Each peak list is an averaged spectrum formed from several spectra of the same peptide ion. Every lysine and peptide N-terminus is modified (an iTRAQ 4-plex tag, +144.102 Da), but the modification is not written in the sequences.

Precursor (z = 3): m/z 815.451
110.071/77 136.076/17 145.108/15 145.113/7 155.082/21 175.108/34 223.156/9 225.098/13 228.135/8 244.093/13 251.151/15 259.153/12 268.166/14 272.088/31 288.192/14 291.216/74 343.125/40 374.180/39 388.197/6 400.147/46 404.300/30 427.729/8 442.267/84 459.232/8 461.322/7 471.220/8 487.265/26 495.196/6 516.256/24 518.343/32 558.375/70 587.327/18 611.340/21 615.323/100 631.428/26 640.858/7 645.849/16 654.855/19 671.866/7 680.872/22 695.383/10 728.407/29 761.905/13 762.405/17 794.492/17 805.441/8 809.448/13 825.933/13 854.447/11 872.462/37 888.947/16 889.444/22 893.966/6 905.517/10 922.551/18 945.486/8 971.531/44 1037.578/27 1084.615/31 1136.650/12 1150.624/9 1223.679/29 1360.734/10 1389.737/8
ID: NDLQISGVLHSVDQYLNIK
Confidence: 0.99
Competing matches: none
Mods: only the fixed ones | Calculated mass: 2443.3315 Da | Bonds covered: 17 of 18 | Order not fixed by the main ion series: S6-G7
Marked peaks: 291.216 -> y1 +K, 404.300 -> y2 +I, 518.343 -> y3 +N, 631.428 -> y4 +L, 794.492 -> y5 +Y, 922.551 -> y6 +Q, 1037.578 -> y7 +D, 1136.650 -> y8 +V, 1223.679 -> y9 +S, 1360.734 -> y10 +H, 680.872 -> y10(2+), 259.153 -> b1 +N, 374.180 -> b2 +D, 487.265 -> b3 +L, 615.323 -> b4 +Q, 728.407 -> b5 +I, 872.462 -> b7 +SG, 971.531 -> b8 +V, 1084.615 -> b9 +L, 611.340 -> b10(2+) +H, 654.855 -> b11(2+) +S, 761.905 -> b13(2+) +VD, 825.933 -> b14(2+) +Q, 905.517 -> y6-17, 671.866 -> y10-18(2+), 854.447 -> b7-18, 645.849 -> b11-18(2+), 695.383 -> b12-18(2+), 587.327 -> a4, 809.448 -> precursor-18(3+), 223.156 -> LH-28 internal, 225.098 -> HS internal, 228.135 -> LN internal, 244.093 -> DQ internal, 251.151 -> LH internal, 442.267 -> LQIS internal, 110.071 -> imm(H), 136.076 -> imm(Y), 145.108 -> whole tag, 762.405 -> b13(2+)+i

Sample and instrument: The specimen is from Plasmodium falciparum. Frag. method: HCD.